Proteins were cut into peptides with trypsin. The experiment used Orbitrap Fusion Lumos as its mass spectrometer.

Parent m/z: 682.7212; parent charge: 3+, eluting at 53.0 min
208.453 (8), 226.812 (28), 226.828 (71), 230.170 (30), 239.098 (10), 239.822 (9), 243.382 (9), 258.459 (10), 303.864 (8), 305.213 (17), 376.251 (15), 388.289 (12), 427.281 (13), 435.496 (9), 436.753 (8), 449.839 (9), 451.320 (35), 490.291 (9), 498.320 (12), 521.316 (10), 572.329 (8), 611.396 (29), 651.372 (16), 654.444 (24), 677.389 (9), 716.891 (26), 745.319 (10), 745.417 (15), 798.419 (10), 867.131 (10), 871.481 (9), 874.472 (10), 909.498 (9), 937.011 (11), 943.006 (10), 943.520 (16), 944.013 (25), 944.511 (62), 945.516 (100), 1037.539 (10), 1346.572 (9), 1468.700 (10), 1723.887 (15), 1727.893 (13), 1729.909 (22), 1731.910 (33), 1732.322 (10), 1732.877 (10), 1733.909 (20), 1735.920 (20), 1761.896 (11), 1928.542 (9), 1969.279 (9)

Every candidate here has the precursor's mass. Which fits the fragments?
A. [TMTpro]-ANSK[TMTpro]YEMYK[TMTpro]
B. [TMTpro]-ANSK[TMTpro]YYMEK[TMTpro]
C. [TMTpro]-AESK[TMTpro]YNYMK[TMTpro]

A, namely [TMTpro]-ANSK[TMTpro]YEMYK[TMTpro]. The counts of b and y ions that match are 9 for A, 6 for B and 5 for C.

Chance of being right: 99%
Fragment ions: y1 at 451.320; y3 at 745.417; y4 at 874.472; y5 at 1037.539; b1 at 376.251; b2 at 490.291; b6++ at 651.372; b7++ at 716.891; b8++ at 798.419; cleaved tag at 305.213